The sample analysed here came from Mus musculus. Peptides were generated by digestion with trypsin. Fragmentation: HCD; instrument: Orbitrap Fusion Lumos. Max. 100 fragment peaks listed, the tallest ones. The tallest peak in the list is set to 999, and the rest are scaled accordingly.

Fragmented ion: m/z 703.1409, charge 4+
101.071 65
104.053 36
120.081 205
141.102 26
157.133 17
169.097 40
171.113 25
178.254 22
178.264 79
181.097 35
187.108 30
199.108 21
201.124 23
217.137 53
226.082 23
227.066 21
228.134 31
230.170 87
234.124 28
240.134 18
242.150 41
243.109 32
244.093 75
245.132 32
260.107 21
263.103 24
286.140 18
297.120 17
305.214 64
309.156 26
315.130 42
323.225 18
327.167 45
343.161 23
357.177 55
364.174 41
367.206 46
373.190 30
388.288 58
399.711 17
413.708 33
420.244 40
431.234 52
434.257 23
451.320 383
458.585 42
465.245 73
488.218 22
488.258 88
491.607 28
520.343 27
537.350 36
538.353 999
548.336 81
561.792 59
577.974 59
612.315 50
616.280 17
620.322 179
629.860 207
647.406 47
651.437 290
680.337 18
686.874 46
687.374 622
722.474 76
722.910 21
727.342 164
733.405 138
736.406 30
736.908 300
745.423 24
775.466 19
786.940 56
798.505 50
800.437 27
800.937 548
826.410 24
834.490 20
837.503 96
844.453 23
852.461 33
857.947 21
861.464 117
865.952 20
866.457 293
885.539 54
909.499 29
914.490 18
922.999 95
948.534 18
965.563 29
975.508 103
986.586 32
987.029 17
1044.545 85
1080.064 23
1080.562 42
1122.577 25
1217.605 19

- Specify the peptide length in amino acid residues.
  It contains 16 residues.

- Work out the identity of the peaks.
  [(451.320, "y1 +K(tmtpro)"), (538.353, "y2 +S"), (651.437, "y3 +I"), (722.474, "y4 +A"), (837.503, "y5 +D"), (965.563, "y6 +Q"), (465.245, "b1 +(tmtpro)-C(cam)"), (612.315, "b2 +F"), (727.342, "b3 +D"), (826.410, "b4 +V"), (629.860, "b5++ +K(tmtpro)"), (687.374, "b6++ +D"), (736.908, "b7++ +V"), (800.937, "b8++ +Q"), (866.457, "b9++ +M"), (922.999, "b10++ +L"), (987.029, "b11++ +Q"), (1044.545, "b12++ +D"), (1080.064, "b13++ +A"), (520.343, "y2-H2O"), (948.534, "y6-NH3"), (857.947, "b9-NH3++"), (914.490, "b10-NH3++"), (201.124, "internal IS"), (217.137, "internal ML-CO"), (228.134, "internal VQ"), (242.150, "internal LQ"), (244.093, "internal QD"), (245.132, "internal ML"), (260.107, "internal QM"), (263.103, "internal FD"), (315.130, "internal QDA"), (343.161, "internal DVQ"), (357.177, "internal LQD"), (373.190, "internal QML"), (488.218, "internal MLQD"), (548.336, "internal K(tmtpro)D"), (647.406, "internal DVK(tmtpro)"), (775.466, "internal K(tmtpro)DVQ"), (101.071, "immonium Q"), (104.053, "immonium M"), (120.081, "immonium F"), (305.214, "intact tag"), (1080.562, "b13++ 13C")]

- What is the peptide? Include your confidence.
  #1 (tmtpro)-C(cam)FDVK(tmtpro)DVQMLQDAISK(tmtpro) (0.99)